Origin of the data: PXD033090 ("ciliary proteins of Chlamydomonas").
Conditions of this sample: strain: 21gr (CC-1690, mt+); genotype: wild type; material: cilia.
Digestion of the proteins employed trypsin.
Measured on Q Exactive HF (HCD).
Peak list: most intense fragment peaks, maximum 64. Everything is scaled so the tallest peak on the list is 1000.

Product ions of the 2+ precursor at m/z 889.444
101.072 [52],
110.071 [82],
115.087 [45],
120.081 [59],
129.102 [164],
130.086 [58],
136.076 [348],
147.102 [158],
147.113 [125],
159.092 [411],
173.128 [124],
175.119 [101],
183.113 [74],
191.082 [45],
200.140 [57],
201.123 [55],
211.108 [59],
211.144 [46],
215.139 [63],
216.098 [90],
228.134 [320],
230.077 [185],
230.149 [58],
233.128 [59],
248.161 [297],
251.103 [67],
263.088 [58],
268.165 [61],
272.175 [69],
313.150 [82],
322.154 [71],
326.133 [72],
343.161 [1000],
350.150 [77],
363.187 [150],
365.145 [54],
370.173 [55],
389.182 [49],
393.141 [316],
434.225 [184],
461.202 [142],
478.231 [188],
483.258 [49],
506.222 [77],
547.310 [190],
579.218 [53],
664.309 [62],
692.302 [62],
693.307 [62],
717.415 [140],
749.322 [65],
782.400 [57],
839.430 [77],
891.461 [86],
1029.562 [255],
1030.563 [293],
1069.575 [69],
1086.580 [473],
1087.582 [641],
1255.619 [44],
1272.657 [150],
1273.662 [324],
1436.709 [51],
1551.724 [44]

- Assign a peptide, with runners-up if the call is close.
  INDYWGPSQGLLADTK (confidence 99%)

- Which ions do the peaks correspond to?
  101.072 is imm Q | 129.102 is y1-H2O | 130.086 is y1-NH3 | 136.076 is imm Y | 147.113 is y1 | 159.092 is imm W | 200.140 is a2 | 211.108 is b2-NH3 | 216.098 is SQ internal | 228.134 is b2 | 230.077 is ND internal | 230.149 is y2-H2O | 248.161 is y2 | 313.150 is PSQ internal | 322.154 is YW-CO internal | 326.133 is b3-NH3 | 343.161 is b3 | 350.150 is YW internal | 363.187 is y3 | 370.173 is GPSQ internal | 393.141 is NDY internal | 434.225 is y4 | 478.231 is a4 | 483.258 is PSQGL internal | 506.222 is b4 | 547.310 is y5 | 579.218 is NDYW internal | 664.309 is a5 | 692.302 is b5 | 717.415 is y7 | 749.322 is b6 | 1029.562 is y10 | 1030.563 is y10 isotope | 1086.580 is y11 | 1087.582 is y11 isotope | 1272.657 is y12

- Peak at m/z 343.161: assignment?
  m/z 343.161 is assigned as b3, that is, the first 3 residues (IND), charge 1+.

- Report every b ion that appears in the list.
  b2, b3, b4, b5 and b6.

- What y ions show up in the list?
  y1, y2, y3, y4, y5, y7, y10, y11 and y12.

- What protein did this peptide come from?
  Dynein axonemal heavy chain 7 (CHLRE_05g244250v5, A0A2K3DSC5), residues 3010 to 3025.